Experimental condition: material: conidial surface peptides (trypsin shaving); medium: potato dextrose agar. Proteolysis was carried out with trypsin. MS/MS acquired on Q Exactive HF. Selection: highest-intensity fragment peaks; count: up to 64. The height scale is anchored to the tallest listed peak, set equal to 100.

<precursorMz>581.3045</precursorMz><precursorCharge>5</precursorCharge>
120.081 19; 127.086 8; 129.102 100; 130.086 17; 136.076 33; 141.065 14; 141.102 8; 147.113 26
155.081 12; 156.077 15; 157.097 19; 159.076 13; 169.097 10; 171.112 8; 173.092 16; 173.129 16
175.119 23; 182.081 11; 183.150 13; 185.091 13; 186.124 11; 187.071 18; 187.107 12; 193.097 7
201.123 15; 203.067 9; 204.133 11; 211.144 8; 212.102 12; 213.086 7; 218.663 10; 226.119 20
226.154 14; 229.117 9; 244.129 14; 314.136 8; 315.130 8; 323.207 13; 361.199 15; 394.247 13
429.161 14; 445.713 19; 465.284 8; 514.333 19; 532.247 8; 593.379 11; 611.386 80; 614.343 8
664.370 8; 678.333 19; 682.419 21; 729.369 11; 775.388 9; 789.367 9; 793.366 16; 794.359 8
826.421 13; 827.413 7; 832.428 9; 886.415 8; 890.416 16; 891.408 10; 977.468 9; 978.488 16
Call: PSEDSKELPLRPAEAQDANATAPPKAAK - 90%
PTMs: none
Molecular formula: C124H204N36O44
Mass error: +1.0 ppm
Bonds covered: 9 of 27
Residues the ladder does not order: P1-S2, S5-L8, P9-E14, A15-T21, P24-A27
Fragment assignments: 129.102 (y1-H2O), 130.086 (y1-NH3), 147.113 (y1), 157.097 (a2), 185.091 (b2), 201.123 (y2-NH3), 226.119 (internal ATA-H2O), 244.129 (internal ATA), 314.136 (b3), 315.130 (internal AQD), 323.207 (internal PPK), 394.247 (internal APPK), 429.161 (b4), 465.284 (internal PPKAA), 514.333 (y5), 611.386 (y6), 682.419 (y7), 775.388 (b14²⁺), 886.415 (b8)